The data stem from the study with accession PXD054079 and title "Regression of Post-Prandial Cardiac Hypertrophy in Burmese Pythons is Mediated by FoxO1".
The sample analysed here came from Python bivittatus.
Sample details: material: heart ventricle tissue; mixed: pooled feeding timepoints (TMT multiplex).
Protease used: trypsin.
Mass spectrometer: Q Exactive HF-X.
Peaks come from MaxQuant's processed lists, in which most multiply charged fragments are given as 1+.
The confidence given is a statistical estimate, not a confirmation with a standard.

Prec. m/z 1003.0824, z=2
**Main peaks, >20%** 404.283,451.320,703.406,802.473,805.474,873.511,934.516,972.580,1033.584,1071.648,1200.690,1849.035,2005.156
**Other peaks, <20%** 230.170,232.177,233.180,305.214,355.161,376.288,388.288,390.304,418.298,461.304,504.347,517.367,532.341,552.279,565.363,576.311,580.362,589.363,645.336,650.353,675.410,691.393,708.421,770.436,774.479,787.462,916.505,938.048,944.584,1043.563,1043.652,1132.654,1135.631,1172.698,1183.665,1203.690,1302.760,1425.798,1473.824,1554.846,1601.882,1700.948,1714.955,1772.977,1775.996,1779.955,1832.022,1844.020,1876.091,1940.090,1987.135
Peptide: [TMTpro]-VGAGNVAVVEPQEK[TMTpro] [99%]
Theoretical neutral mass: 2004.1501 Da
Precursor error: +0.1 ppm
Bond coverage: 13 of 13
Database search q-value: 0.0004
From protein: Sulfide:quinone oxidoreductase, mitochondrial (SQOR, A0A9F2QUP7)
Neutral mass: 2004.150 Da
Order not fixed by the main ion series: none
Peak labels:
305.214 → cleaved tag
355.161 → EPQ internal
376.288 → a1
404.283 → b1
451.320 → y1
461.304 → b2
504.347 → a3
532.341 → b3
580.362 → y2
589.363 → b4
675.410 → a5
691.393 → y3-NH3
703.406 → b5
708.421 → y3
774.479 → a6
787.462 → y4-H2O
802.473 → b6
805.474 → y4
873.511 → b7
916.505 → y5-H2O
934.516 → y5
944.584 → a8
972.580 → b8
1033.584 → y6
1043.652 → a9
1071.648 → b9
1132.654 → y7
1172.698 → a10
1183.665 → b10-NH3
1200.690 → b10
1203.690 → y8
1302.760 → y9
1425.798 → b12
1473.824 → y11
1554.846 → b13
1601.882 → y13
2005.156 → precursor